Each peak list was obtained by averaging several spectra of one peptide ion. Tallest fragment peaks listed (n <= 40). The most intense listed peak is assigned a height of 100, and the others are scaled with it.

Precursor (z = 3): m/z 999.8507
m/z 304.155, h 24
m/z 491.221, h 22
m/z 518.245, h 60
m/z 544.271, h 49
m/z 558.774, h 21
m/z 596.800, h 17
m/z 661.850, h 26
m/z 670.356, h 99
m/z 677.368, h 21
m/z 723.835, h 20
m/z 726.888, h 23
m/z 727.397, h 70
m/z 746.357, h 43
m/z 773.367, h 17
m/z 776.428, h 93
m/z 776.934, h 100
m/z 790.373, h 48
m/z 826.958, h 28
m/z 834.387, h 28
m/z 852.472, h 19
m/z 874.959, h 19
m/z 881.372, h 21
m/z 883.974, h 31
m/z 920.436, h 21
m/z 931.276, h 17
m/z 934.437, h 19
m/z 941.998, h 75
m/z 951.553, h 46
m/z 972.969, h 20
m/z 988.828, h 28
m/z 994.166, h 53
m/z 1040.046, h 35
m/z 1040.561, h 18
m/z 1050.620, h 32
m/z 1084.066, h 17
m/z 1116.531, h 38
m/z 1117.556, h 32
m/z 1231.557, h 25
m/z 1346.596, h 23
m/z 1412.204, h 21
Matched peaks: 304.155 = y2 | 518.245 = y4 | 746.357 = y6 | 920.436 = y8 | 1116.531 = y10 | 558.774 = y10^2 | 1231.557 = y11 | 723.835 = y13^2 | 773.367 = y14^2 | 852.472 = b8 | 951.553 = b9 | 1050.620 = b10 | 670.356 = b13^2 | 726.888 = b14^2 | 776.428 = b15^2 | 826.958 = b16^2 | 883.974 = b17^2 | 1412.204 = b27^2 | 661.850 = b13-NH3^2 | 874.959 = b17-H2O^2 | 1117.556 = b22-H2O^2 | 994.166 = prec-NH3^3 | 776.934 = b15^2+i
Peptide: TGLRPDVLVVSSDLVTNDPVSSDLDVER
Confidence: 0.99
Elemental formula: C127H213N35O48
Theoretical neutral mass: 2996.5302 Da
Cleavages seen: 14 of 27
Order not fixed by the main ion series: T1-L8, S11-D13, P19-V20, D23-L24, D25-V26

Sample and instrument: The sample material stems from Zea mays. Fragmentation was carried out by CID.